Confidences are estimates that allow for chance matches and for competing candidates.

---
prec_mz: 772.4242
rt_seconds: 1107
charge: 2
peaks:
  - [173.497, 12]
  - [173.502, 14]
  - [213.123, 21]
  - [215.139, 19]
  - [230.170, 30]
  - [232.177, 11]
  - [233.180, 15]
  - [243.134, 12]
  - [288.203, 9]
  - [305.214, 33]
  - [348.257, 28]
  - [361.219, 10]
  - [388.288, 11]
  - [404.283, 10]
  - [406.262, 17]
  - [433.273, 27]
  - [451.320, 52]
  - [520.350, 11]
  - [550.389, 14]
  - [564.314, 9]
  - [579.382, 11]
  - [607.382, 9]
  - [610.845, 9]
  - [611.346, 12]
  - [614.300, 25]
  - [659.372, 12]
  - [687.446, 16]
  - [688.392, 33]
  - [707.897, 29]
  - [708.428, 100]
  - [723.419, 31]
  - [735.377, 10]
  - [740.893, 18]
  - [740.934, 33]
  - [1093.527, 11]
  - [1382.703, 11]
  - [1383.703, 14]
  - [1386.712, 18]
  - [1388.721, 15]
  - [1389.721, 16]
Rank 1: (+304.21)-QMGNTEQK(+304.21) 99%
Modified residues: a TMTpro tag on the N-terminus and a TMTpro tag on K8
Molecular formula: C52[13C]14H112N14[15N]4O21S
Share of listed intensity explained: 32%
Precursor neutral mass: 1542.834 Da
Labelled peaks: 305.214: intact tag | 433.273: b(1) | 451.320: y(1) | 564.314: b(2) | 579.382: y(2) | 708.428: y(3) | 735.377: b(4) | 1093.527: b(7)

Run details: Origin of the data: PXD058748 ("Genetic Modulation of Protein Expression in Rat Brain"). Organism(s): Rattus norvegicus. Digest: trypsin. Instrument: Orbitrap Fusion; fragmentation: HCD.